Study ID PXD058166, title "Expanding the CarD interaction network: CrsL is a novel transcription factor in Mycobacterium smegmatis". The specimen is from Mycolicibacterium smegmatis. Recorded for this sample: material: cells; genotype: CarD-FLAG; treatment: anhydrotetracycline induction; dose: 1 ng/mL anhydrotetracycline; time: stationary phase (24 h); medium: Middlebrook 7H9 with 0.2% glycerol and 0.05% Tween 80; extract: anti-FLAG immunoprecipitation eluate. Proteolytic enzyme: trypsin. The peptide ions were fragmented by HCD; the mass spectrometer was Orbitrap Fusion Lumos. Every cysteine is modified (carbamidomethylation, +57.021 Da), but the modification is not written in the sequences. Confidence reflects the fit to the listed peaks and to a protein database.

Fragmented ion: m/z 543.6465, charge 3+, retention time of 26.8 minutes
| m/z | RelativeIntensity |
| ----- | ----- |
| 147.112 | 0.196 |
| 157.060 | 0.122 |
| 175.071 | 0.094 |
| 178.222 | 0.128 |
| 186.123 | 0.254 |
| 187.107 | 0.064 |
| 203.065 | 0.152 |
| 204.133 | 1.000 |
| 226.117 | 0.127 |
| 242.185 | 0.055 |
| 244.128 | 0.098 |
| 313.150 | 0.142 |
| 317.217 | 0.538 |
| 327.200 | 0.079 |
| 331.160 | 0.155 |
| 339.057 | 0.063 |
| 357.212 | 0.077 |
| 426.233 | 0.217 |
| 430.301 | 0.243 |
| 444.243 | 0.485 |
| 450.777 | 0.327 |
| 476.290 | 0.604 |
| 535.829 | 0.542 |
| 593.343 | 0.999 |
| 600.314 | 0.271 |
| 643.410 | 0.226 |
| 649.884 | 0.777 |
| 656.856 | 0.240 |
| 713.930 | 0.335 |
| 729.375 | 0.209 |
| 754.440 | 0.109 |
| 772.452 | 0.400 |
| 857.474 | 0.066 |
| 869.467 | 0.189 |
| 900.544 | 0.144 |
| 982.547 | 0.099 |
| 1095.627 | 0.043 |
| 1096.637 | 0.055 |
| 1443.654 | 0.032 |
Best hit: SDKLN(deam)GLKENVIIGK - 98%
Calculated monoisotopic mass: 1627.9145 Da; Precursor error: +2.0 ppm; Explained intensity: 91%; Backbone bonds with an ion: 11 of 14; Protein's organism: Mycolicibacterium smegmatis; Precursor neutral mass: 1627.918 Da; Residues whose order the peaks leave open: S1-D2, G6-L7, N10-V11
Explained peaks:
mz,ion
147.11,y1
204.13,y2
317.22,y3
430.30,y4
643.41,y6
772.45,y7
900.54,y8
450.78,y8++
535.83,y10++
593.34,y11++
649.88,y12++
713.93,y13++
476.29,y13+++
203.07,b2
331.16,b3
444.24,b4
729.38,b7
857.47,b8
600.31,b11++
656.86,b12++
186.12,y2-H2O
187.11,y2-NH3
754.44,y7-H2O
313.15,b3-H2O
426.23,b4-H2O
175.07,a2
242.19,int KL
244.13,int DK
327.20,int NVI
357.21,int DKL